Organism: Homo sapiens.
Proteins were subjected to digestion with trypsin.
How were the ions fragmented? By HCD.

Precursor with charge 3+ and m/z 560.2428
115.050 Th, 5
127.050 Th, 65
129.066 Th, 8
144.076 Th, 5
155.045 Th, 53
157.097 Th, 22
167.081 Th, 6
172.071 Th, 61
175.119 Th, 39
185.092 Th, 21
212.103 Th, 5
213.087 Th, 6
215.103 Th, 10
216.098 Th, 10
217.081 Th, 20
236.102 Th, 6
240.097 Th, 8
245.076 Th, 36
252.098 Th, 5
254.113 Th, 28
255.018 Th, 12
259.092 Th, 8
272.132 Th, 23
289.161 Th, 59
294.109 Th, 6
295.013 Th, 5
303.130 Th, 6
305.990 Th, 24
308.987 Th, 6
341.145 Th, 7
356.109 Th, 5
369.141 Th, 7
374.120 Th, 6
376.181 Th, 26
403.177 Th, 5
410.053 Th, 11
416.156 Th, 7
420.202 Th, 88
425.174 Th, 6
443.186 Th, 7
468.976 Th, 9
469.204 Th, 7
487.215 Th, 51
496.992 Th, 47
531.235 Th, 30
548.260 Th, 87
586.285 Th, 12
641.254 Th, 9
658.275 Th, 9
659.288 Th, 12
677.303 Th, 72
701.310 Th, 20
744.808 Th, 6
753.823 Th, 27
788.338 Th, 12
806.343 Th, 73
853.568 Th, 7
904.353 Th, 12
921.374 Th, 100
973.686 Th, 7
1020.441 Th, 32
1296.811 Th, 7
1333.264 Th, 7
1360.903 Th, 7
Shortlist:
- GNPSSSQVDEEQMNR via the M+1 peak: probable, 90%
Modified residues: none; Chemical formula: C64H104N22O29S; Intensity explained: 74%; Source protein: F-box/WD repeat-containing protein 7 (FBXW7, Q969H0); Position in protein: 21-35; Species: Homo sapiens; Residues whose order the peaks leave open: G1-N2, P3-S5, S6-Q7
Peak assignments:
921.37 y7+
420.20 y3+
548.26 y4+
806.34 y6+
677.30 y5+
172.07 b2+
289.16 y2+
155.05 b2-NH3+
487.22 internal PSSSQ
175.12 y1+
245.08 internal DE
1020.44 y8+
531.24 y4-NH3+
753.82 y13++
272.13 y2-NH3+
157.10 internal PS-CO
185.09 internal PS
217.08 internal DE-CO
788.34 y6-H2O+
659.29 y5-H2O+
586.29 internal PSSSQV
904.35 y7-NH3+
216.10 internal SQ
215.10 internal VD
658.28 b7+
641.25 b7-NH3+
259.09 internal EE
443.19 b5+
303.13 internal SSQ
374.12 internal DEE
425.17 b5-H2O+
167.08 internal PS-H2O
356.11 internal DEE-H2O
144.08 a2+
403.18 y3-NH3+
252.10 b3-NH3+
212.10 internal NP